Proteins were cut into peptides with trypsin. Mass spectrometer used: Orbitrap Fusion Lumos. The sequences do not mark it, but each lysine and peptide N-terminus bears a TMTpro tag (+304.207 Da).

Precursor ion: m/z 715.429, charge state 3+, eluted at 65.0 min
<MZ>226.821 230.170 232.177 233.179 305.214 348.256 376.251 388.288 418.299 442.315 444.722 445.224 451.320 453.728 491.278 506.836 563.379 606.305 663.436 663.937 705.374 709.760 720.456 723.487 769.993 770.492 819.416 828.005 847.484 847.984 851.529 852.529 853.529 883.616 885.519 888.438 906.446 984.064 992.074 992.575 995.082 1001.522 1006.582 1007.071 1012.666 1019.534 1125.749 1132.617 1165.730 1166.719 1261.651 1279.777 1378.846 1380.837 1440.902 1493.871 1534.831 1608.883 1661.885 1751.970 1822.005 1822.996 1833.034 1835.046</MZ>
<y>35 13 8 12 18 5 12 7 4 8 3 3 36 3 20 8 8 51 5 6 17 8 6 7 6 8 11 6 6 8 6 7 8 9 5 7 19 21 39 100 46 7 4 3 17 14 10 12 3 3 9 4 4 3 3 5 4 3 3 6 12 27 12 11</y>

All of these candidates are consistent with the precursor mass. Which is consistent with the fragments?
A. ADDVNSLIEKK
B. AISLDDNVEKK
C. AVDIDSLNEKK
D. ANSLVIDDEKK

Answer: A (ADDVNSLIEKK).

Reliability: very high, 99%
Assigned peaks:
mz,ion
305.214,cleaved tag
348.256,a(1)
376.251,b(1)
442.315,y(2)^2+
451.320,y(1)
491.278,b(2)
506.836,y(3)^2+
563.379,y(4)^2+
606.305,b(3)
663.436,y(6)^2+
663.937,y(6)^2+ iso1
705.374,b(4)
709.760,p-NH3^3+
720.456,y(7)^2+
769.993,y(8)^2+
770.492,y(8)^2+ iso1
819.416,b(5)
847.484,b(10)^2+
847.984,b(10)^2+ iso1
883.616,y(2)
888.438,b(6)-H2O
906.446,b(6)
1001.522,b(7)-H2O
1012.666,y(3)
1019.534,b(7)
1125.749,y(4)
1132.617,b(8)
1261.651,b(9)